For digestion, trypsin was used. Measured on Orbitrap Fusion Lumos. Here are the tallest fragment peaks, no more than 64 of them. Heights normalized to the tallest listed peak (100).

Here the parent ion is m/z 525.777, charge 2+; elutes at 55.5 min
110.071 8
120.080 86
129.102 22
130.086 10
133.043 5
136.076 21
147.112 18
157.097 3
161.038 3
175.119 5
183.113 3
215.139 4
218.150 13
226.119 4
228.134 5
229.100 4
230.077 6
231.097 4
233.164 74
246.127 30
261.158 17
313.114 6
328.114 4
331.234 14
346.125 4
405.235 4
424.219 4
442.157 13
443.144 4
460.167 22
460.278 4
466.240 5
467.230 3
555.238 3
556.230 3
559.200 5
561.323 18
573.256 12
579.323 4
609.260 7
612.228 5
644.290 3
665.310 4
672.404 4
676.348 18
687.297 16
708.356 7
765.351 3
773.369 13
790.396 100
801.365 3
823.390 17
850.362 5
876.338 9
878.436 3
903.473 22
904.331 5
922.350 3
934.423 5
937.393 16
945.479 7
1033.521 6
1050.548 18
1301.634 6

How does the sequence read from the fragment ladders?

With m/z 525.777 and charge 2+, the precursor has a neutral mass of 1049.539 Da.

y fragments, read from the C-terminus, starting with one water and one proton (19.018):
y1 147.112: +128.094 = K
y2 218.150: +71.038 = A
y3 331.234: +113.084 = L/I
y4 460.278: +129.044 = E
y5 561.323: +101.045 = T
y6 676.348: +115.025 = D
y7 790.396: +114.048 = N
y8 903.473: +113.077 = L/I
MH+ - last y ion: 147.07 = F

Peptide matched to the spectrum: FLNDTEIAK, computed mass 1049.539 Da. The steps do not tell L from I, so the letters chosen there are not shown by the ladders.

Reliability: near certain, 99%
Annotated peaks: 790.396 = y7; 120.080 = imm(F); 233.164 = a2; 903.473 = y8; 129.102 = y1-H2O; 460.167 = NDTE internal; 1050.548 = precursor; 147.112 = y1; 561.323 = y5; 676.348 = y6; 261.158 = b2; 331.234 = y3; 218.150 = y2; 773.369 = y7-NH3; 573.256 = b5-H2O; 130.086 = y1-NH3; 230.077 = ND internal; 228.134 = LN internal; 346.125 = DTE internal; 231.097 = TE internal; 460.278 = y4; 328.114 = DTE-H2O internal